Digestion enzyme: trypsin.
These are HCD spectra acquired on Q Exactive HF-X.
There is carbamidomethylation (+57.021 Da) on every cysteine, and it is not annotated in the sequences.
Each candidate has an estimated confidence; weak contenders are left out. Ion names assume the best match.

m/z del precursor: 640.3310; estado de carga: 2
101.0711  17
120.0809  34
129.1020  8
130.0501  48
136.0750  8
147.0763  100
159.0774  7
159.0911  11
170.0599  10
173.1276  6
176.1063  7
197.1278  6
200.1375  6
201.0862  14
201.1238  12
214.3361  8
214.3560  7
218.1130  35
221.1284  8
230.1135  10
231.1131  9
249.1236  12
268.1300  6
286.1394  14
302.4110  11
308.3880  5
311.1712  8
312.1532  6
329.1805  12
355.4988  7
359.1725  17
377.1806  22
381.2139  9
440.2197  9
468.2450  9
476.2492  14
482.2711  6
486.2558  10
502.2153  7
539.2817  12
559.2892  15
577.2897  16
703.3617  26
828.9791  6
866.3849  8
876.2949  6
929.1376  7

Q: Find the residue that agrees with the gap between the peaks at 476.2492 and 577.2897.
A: The spacing of 101.0405 matches threonine (T), whose residue mass is 101.0477.

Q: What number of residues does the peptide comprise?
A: It contains 12 residues.

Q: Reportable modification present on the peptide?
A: No, nothing to report.

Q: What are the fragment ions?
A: 147.0763 -> y1, 218.1130 -> y2, 703.3617 -> y7, 249.1236 -> b2, 377.1806 -> b3, 476.2492 -> b4, 577.2897 -> b5, 130.0501 -> y1-NH3, 201.0862 -> y2-NH3, 231.1131 -> b2-H2O, 359.1725 -> b3-H2O, 559.2892 -> b5-H2O, 221.1284 -> a2, 159.0774 -> internal SA, 173.1276 -> internal VT-CO, 201.1238 -> internal VT, 230.1135 -> internal TQ, 268.1300 -> internal PTS-H2O, 286.1394 -> internal PTS, 311.1712 -> internal TQV-H2O, 329.1805 -> internal TQV, 486.2558 -> internal PTSLS, 101.0711 -> imm Q, 120.0809 -> imm F

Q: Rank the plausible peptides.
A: FTQVTPTSLSAQ (0.99)